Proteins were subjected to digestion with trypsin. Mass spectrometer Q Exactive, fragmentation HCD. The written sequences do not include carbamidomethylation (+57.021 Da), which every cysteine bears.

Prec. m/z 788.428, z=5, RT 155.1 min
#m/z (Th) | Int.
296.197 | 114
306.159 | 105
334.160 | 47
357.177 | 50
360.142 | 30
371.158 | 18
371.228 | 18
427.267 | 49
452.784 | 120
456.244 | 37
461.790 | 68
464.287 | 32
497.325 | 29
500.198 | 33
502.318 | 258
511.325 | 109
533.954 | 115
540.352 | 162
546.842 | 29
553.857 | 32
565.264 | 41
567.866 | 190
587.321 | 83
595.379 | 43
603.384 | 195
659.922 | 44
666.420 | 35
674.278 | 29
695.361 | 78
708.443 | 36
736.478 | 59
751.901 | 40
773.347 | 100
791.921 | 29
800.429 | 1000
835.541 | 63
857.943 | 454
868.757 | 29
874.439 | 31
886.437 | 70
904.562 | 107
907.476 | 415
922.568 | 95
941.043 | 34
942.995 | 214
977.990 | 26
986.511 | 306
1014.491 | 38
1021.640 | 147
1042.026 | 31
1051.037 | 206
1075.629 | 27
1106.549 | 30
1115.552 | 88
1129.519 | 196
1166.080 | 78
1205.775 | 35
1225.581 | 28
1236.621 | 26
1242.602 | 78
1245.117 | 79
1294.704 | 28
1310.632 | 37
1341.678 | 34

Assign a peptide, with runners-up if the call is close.
1. LANKIPVVSVIAIMGTTEESAVDPLTDILELRNEMR	near certain

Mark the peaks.
- int. PVV, 296.197
- y2+, 306.159
- int. TEE, 360.142
- int. SVIA, 371.228
- b4+, 427.267
- b9-H2O++, 452.784
- b9++, 461.790
- b10-H2O++, 502.318
- b10++, 511.325
- y13+++, 533.954
- b5+, 540.352
- b11++, 567.866
- y9++, 587.321
- int. PVVSVI, 595.379
- b12++, 603.384
- b13++, 659.922
- y11++, 695.361
- b7+, 736.478
- y12++, 751.901
- y13-NH3++, 791.921
- y13++, 800.429
- b8+, 835.541
- y14++, 857.943
- b9-H2O+, 904.562
- y15++, 907.476
- b9+, 922.568
- y16++, 942.995
- y17-NH3++, 977.990
- y17++, 986.511
- b10+, 1021.640
- y18-H2O++, 1042.026
- y18++, 1051.037
- y19-H2O++, 1106.549
- y19++, 1115.552
- y20++, 1166.080
- b12+, 1205.775
- y22++, 1245.117
- y23++, 1310.632